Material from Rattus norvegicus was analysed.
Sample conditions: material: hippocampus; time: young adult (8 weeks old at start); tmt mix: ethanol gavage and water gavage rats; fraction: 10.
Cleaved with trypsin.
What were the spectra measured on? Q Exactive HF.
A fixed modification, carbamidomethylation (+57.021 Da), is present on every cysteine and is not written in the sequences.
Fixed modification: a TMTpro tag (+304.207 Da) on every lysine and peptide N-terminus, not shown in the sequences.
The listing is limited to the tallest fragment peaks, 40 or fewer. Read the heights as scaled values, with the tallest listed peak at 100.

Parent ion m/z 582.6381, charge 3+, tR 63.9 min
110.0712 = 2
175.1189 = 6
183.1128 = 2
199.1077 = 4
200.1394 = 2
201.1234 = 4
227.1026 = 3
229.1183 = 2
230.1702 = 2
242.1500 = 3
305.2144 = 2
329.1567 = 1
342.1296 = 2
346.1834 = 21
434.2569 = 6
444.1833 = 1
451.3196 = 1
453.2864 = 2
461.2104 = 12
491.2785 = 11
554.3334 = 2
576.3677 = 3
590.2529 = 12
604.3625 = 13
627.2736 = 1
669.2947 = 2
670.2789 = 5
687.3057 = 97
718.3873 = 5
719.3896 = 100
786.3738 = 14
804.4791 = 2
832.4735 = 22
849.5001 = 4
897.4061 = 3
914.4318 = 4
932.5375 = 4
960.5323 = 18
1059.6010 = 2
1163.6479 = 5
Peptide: EGLDLQVPEDGNR
Reliability: confident
Calculated mass: 1744.8916 Da; Matched intensity: 93%; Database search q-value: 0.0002
Identified fragments:
175.1189,y1
346.1834,y3
461.2104,y4
590.2529,y5
687.3057,y6
786.3738,y7
914.4318,y8
434.2569,b1
491.2785,b2
604.3625,b3
719.3896,b4
832.4735,b5
960.5323,b6
1059.6010,b7
329.1567,y3-NH3
444.1833,y4-NH3
669.2947,y6-H2O
670.2789,y6-NH3
897.4061,y8-NH3
576.3677,a3
804.4791,a5
932.5375,a6
199.1077,int(PE-CO)
201.1234,int(LD-CO)
227.1026,int(PE)
229.1183,int(LD)
242.1500,int(LQ)
342.1296,int(PED)
305.2144,intact tag